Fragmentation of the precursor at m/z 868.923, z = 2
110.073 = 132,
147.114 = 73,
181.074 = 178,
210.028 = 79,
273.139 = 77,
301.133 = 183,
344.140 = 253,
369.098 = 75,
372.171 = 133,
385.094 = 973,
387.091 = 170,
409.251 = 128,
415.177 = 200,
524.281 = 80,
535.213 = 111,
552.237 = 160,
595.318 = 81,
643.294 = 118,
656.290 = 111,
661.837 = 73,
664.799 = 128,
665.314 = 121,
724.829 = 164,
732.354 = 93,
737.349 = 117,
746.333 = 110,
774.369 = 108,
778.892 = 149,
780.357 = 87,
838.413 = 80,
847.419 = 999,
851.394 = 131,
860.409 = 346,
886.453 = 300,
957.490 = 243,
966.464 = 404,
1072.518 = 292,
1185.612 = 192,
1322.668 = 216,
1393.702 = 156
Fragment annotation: 110.073 imm H, 147.114 y1, 181.074 b1, 344.140 b2, 372.171 int YAH, 409.251 y3, 415.177 b3, 524.281 y4, 552.237 b4, 595.318 y5, 661.837 y12++, 664.799 b12++, 746.333 b13++, 778.892 y14++, 780.357 b6, 851.394 b7, 860.409 parent-NH3++, 886.453 y8, 957.490 y9, 1072.518 y10, 1185.612 y11, 1322.668 y12, 1393.702 y13
First choice: (+43.01)-HYAHIDAPGHADYVK, probability 85%; something unlisted, probability 15%
Formula: C78H109N23O23 | Monoisotopic mass: 1735.8067 Da | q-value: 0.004 | Neutral mass: 1735.831 Da

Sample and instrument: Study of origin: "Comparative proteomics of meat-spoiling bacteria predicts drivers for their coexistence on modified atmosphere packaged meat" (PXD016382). The sample: material: bacterial cells; medium: meat simulation medium; time: exponential growth phase. The digesting enzyme was trypsin. Run on Q Exactive HF-X, fragmented with HCD.